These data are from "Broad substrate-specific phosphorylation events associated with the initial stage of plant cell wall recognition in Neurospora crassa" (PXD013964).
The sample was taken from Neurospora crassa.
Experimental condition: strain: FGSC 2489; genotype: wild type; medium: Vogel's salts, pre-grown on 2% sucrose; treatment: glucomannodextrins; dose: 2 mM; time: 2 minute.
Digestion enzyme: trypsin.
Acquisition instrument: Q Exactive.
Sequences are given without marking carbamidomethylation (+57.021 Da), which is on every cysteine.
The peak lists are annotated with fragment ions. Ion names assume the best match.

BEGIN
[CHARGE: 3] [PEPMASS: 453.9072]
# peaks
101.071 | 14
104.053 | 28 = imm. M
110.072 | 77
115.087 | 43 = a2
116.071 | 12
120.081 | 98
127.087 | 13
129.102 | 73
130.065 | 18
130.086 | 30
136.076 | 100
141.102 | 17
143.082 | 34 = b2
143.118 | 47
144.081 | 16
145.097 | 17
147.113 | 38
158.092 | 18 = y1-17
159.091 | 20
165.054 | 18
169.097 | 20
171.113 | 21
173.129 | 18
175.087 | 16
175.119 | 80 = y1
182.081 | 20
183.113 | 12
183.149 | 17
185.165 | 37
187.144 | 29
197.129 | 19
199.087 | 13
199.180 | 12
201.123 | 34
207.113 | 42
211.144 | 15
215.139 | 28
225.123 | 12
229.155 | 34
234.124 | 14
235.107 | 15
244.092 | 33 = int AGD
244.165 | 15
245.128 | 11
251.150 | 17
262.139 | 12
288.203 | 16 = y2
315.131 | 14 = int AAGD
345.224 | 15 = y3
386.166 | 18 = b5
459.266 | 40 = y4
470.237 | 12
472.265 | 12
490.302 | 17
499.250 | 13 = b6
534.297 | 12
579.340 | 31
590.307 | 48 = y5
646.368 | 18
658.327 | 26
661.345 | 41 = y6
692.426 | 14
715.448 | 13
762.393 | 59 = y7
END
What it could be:
1. AAAGDIVTAMNGIR | firm
PTMs: none; Molecular formula: C56H98N18O19S; Calculated monoisotopic mass: 1358.6976 Da; Error: +1.6 ppm; Matched intensity: 29%; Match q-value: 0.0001; Species: Neurospora crassa; Precursor neutral mass: 1358.700 Da; Residues whose order the peaks leave open: A3-D5